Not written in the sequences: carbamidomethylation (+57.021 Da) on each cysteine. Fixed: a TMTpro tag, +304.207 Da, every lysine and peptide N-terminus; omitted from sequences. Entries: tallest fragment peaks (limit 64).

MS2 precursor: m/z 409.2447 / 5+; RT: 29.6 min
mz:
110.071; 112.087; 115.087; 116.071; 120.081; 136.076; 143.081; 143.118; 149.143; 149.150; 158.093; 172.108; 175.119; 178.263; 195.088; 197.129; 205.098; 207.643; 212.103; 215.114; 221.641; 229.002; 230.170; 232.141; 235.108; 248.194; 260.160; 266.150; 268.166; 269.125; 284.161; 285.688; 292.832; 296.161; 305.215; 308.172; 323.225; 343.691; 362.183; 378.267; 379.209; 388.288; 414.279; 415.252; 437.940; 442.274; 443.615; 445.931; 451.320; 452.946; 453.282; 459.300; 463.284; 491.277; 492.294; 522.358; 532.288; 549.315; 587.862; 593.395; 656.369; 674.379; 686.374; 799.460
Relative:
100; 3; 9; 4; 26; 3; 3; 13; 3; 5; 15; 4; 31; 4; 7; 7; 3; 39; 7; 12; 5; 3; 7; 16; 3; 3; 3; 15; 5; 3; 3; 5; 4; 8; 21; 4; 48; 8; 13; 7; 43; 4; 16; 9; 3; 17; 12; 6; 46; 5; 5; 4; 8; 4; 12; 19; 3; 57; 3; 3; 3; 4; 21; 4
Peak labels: 175.119 y1+ +R, 232.141 y2+ +G, 379.209 y3+ +F, 492.294 y4+ +L, 549.315 y5+ +G, 686.374 y6+ +H, 343.691 y6++, 799.460 y7+ +L, 442.274 b1+ +H, 221.641 b1++, 415.252 b6+++, 452.946 b7+++ +L, 158.093 y1-NH3+, 215.114 y2-NH3+, 362.183 y3-NH3+, 532.288 y5-NH3+, 414.279 a1+, 195.088 internal-HG, 205.098 internal-FG, 212.103 internal-PN, 269.125 internal-GPN, 308.172 internal-LHG, 110.071 immonium H, 112.087 immonium R-NH3, 120.081 immonium F, 305.215 cleaved tag, 453.282 b7+++ iso1
Best match: HKTGPNLHGLFGR
Estimated confidence: 99%
PTMs: only the fixed ones
Molecular formula: C80[13C]14H150N24[15N]4O22
Calculated monoisotopic mass: 2041.1831 Da
Error: +2.0 ppm
Explained intensity: 59%
Cleavages seen: 8 of 12
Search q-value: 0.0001
Residues whose order the peaks leave open: K2-N6

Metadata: The material is from Mus musculus. Experimental condition: material: heart. Proteolytic enzyme: trypsin. Recorded with HCD fragmentation (instrument: Orbitrap Fusion Lumos).